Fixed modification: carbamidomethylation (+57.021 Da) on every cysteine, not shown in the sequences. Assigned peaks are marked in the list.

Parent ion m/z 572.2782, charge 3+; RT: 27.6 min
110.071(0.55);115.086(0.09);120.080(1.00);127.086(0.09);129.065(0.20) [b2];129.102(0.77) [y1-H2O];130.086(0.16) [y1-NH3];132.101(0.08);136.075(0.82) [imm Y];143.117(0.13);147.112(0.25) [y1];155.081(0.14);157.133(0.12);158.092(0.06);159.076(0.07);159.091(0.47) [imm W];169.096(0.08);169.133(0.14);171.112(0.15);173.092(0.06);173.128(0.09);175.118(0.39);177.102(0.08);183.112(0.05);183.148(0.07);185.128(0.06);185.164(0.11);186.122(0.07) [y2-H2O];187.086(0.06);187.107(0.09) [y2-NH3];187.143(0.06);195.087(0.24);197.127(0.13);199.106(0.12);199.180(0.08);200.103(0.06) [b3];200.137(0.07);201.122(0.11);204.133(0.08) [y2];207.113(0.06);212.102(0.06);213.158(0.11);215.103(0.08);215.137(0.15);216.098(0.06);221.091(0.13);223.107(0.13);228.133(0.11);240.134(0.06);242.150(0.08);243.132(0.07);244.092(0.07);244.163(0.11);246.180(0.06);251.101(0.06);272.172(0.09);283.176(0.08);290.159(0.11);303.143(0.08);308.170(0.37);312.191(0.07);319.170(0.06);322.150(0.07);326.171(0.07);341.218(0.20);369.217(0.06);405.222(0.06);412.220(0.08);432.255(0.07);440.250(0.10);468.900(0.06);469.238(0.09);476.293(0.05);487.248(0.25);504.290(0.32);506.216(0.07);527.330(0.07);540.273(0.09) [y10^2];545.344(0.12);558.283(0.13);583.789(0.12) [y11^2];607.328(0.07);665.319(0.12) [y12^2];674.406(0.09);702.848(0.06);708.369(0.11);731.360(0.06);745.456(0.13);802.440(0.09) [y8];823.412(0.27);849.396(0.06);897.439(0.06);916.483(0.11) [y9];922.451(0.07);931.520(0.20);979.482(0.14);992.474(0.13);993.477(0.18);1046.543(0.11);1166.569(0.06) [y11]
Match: AGAWYSYNGDKIGQGK
Confidence: 0.99
Chemical formula: C77H111N21O24
Monoisotopic mass: 1713.8111 Da
Precursor error: +1.0 ppm
Share of listed intensity explained: 26%
Probable co-eluting peptide: HGIPVIGFGPGKEPEAHAPNEK, 4+, precursor 571.05. Ions: b2 195.087, b3 308.170, b4 405.222, y4 487.248, b5 504.290, y5 558.283, y9 992.474

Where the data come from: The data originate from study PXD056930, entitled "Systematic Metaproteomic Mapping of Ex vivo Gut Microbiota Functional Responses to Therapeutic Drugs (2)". Sample details: organism: human gut metagenome; material: feces (ex vivo cultured gut microbiota). Proteolysis: trypsin. MS2 spectra: HCD, acquired on Orbitrap Exploris 480.